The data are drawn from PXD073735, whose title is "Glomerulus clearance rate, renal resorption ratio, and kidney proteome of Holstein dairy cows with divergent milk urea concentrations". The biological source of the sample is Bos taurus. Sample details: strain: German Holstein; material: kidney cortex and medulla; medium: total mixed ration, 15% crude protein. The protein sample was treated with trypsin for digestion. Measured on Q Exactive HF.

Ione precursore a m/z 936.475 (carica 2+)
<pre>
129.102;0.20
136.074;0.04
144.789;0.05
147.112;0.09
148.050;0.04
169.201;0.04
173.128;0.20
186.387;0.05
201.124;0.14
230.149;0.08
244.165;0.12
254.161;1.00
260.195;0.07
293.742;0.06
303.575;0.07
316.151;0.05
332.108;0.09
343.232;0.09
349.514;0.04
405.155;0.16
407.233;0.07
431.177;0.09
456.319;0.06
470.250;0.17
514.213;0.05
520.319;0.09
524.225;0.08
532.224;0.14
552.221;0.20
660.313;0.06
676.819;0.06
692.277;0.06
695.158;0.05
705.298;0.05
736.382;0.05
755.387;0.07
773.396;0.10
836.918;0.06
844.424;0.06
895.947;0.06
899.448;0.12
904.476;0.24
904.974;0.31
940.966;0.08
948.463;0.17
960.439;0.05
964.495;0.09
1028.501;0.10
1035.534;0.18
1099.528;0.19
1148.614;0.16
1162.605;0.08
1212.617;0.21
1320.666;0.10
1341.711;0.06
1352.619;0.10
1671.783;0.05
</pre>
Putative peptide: TVDDTKLAEYTDLM(+15.99)LK (confidence 90%)
PTMs: oxidation on M14; Intensity explained: 46%; Taxon: Bos taurus; Residues whose order the peaks leave open: T1-V2, T11-D12
Ions assigned: {"y(1)": 147.112, "y(2)": 260.195, "y(3)": 407.233, "y(4)": 520.319, "y(6)": 736.382, "y(7)": 899.448, "y(8)": 1028.501, "y(9)": 1099.528, "y(10)": 1212.617, "y(14)": 1671.783, "b(2)": 201.124, "b(3)": 316.151, "b(4)": 431.177, "b(5)": 532.224, "b(6)": 660.313, "b(7)": 773.396, "b(12)": 1352.619, "b(12) 2+": 676.819, "y(1)-H2O": 129.102, "y(3)-CH4SO": 343.232, "y(4)-CH4SO": 456.319, "y(8)-CH4SO": 964.495, "y(9)-CH4SO": 1035.534, "y(10)-CH4SO": 1148.614, "b(5)-H2O": 514.213, "b(7)-H2O": 755.387, "a(2)": 173.128, "int. DDT": 332.108, "imm(Y)": 136.074}